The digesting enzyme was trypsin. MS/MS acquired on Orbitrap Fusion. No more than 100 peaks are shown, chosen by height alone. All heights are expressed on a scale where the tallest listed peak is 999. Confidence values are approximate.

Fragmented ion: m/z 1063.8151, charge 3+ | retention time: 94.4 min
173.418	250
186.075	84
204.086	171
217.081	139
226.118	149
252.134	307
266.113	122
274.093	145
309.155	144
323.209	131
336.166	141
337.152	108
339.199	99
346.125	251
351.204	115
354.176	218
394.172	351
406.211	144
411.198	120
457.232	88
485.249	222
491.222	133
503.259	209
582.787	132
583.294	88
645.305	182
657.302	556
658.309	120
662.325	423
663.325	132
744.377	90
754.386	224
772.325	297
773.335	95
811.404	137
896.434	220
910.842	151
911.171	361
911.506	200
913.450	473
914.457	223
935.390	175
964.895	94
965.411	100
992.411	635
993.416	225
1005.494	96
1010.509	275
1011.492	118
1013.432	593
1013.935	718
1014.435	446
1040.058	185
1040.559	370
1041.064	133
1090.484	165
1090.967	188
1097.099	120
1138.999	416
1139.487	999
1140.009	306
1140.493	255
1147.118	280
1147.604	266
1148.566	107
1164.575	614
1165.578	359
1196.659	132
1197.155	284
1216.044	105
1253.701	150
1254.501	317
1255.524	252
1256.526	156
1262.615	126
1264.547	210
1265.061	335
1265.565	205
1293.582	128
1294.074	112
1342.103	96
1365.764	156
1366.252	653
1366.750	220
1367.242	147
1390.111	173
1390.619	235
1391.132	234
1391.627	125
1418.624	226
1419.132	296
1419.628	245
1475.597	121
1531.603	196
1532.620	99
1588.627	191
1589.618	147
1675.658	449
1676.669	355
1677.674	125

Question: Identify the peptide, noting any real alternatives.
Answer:
1) QGPAGPPGPPGPPGPPGVSGGGYDFGYDGDFYR [99%]

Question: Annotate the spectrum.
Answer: y9 at 1139.487 | y19^2 isotope at 1013.935 | y8 at 992.411 | b14 at 1164.575 | y19^2 at 1013.432 | y5 at 657.302 | b11 at 913.450 | y15 at 1675.658 | y19^2 2nd isotope at 1014.435 | b8 at 662.325 | y22^2 at 1138.999 | b14 isotope at 1165.578 | y15 isotope at 1676.669 | b5-17 at 394.172 | y10 at 1254.501 | int. GPP at 252.134 | y6 at 772.325 | y29^2 isotope at 1419.132 | b12 at 1010.509 | y9 isotope at 1140.493 | y29^2 2nd isotope at 1419.628 | y28^2 isotope at 1390.619 | y28^2 2nd isotope at 1391.132 | y29^2 at 1418.624 | y8 isotope at 993.416 | b11 isotope at 914.457 | y3 at 485.249 | b11-17 at 896.434 | b4 at 354.176 | y25^2 at 1264.547 | int. PPGPPG at 503.259 | y13 at 1531.603 | y14 at 1588.627 | b8-17 at 645.305 | y7 at 935.390 | y28^2 at 1390.111 | y21^2 at 1090.484 | int. GPA at 226.118 | y14 isotope at 1589.618 | int. GPPG at 309.155 | int. PGPPG at 406.211 | b4-18 at 336.166 | b6-17 at 491.222 | b8 isotope at 663.325 | y28^2 3rd isotope at 1391.627 | y15 2nd isotope at 1677.674 | b3-17 at 266.113 | b5 at 411.198 | y5 isotope at 658.309 | int. PPGV at 351.204 | b4-17 at 337.152 | y24^2 at 1216.044 | y6 isotope at 773.335 | y18^2 at 964.895

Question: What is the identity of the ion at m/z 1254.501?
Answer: You are looking at y10 at m/z 1254.501, which corresponds to the last 10 residues (DFGYDGDFYR), charge 1+.

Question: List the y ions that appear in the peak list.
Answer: y3, y5, y6, y7, y8, y9, y10, y13, y14, y15, y18, y19, y21, y22, y24, y25, y28 and y29.

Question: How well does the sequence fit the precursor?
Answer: The m/z should be 1063.8161 in theory, so the error is -0.9 ppm.

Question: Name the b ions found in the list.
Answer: b4, b5, b8, b11, b12 and b14.